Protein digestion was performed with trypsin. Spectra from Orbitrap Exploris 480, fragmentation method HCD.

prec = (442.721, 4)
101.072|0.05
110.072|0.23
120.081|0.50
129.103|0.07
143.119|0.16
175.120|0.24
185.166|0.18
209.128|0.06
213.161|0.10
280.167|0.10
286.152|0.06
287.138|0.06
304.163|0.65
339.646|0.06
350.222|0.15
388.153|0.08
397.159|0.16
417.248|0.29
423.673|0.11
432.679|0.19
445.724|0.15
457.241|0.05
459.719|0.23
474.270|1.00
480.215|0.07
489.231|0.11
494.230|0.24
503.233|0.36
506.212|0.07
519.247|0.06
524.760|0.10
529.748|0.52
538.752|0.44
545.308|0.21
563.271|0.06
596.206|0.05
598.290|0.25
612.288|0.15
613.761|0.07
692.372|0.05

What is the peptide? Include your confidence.
VIHMNEGHSAFAGLER
Confidence: 99%

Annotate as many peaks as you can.
175.120,y1
304.163,y2
417.248,y3
209.128,y3 2+
474.270,y4
545.308,y5
692.372,y6
519.247,y14 3+
213.161,b2
350.222,b3
459.719,b8 2+
503.233,b9 2+
538.752,b10 2+
612.288,b11 2+
286.152,y2-H2O
287.138,y2-NH3
457.241,y4-NH3
494.230,b9-H2O 2+
529.748,b10-H2O 2+
185.166,a2
110.072,imm(H)
120.081,imm(F)

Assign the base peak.
The peak at m/z 474.270 is the ion y4, which here means the last 4 residues (GLER), charge 1+.

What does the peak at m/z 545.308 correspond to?
m/z 545.308 represents y5, namely the last 5 residues (AGLER), charge 1+.

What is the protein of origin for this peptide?
Alpha-glucan phosphorylase (C3Y92_19675, A0A4P6HPV6, Solidesulfovibrio carbinolicus), residues 271 to 286.

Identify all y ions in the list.
y1, y2, y3, y4, y5, y6 and y14.